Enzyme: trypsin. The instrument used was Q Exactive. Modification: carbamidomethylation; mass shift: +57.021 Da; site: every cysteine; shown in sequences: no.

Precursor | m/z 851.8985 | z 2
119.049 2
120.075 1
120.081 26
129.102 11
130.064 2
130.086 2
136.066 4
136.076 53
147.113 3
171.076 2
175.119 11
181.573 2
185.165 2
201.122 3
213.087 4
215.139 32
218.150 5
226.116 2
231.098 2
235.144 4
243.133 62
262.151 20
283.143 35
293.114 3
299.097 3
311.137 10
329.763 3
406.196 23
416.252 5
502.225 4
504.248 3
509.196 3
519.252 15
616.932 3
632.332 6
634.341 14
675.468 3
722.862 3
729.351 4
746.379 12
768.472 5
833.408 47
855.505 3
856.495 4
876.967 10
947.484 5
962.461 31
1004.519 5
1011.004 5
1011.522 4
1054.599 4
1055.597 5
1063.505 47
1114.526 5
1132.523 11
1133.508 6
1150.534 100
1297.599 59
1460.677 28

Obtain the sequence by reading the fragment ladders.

Given a precursor m/z of 851.8985 and a charge of 2+, the neutral mass equals 1701.782 Da.

The y ladder begins at 19.018 (water plus a proton) and is read from the C-terminus:
y1 175.119: +156.101 = R
y2 262.151: +87.032 = S
y4 519.252: +257.101 = a gap that could be A + W, or C(+57.02) + P, or E + Q
y5 632.332: +113.080 = L/I
y6 746.379: +114.047 = N
y7 833.408: +87.029 = S
y8 962.461: +129.053 = E
y9 1063.505: +101.044 = T
y10 1150.534: +87.029 = S
y11 1297.599: +147.065 = F
y12 1460.677: +163.078 = Y
Spacing between the final y ion and MH+: 242.11 = a gap that could be E + L/I, or N + Q

Take a proton (1.007) as the start and read the b series from the N-terminus:
b2 243.133: +242.126 = a gap that could be E + L/I, or K + N
b3 406.196: +163.063 = Y

The steps fix (242.126 Da)YFSTESNL(257.101 Da)SR, where a mass stands for residues that they leave open. L is written for L/I.

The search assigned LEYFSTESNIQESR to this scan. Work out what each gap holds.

- LE: calculated 242.127, observed 242.126
- QE: calculated 257.101, observed 257.101
Calculated mass 1701.785 Da; observed 1701.782 Da.

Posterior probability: 99%
Peak assignments:
175.119	y(1)
262.151	y(2)
519.252	y(4)
632.332	y(5)
746.379	y(6)
833.408	y(7)
962.461	y(8)
1063.505	y(9)
1150.534	y(10)
1297.599	y(11)
1460.677	y(12)
243.133	b(2)
406.196	b(3)
502.225	y(4)-NH3
729.351	y(6)-NH3
1132.523	y(10)-H2O
1133.508	y(10)-NH3
215.139	a(2)
213.087	int(TE-H2O)
231.098	int(TE)
283.143	int(YF-CO)
293.114	int(EY)
311.137	int(YF)
120.081	imm F
136.076	imm Y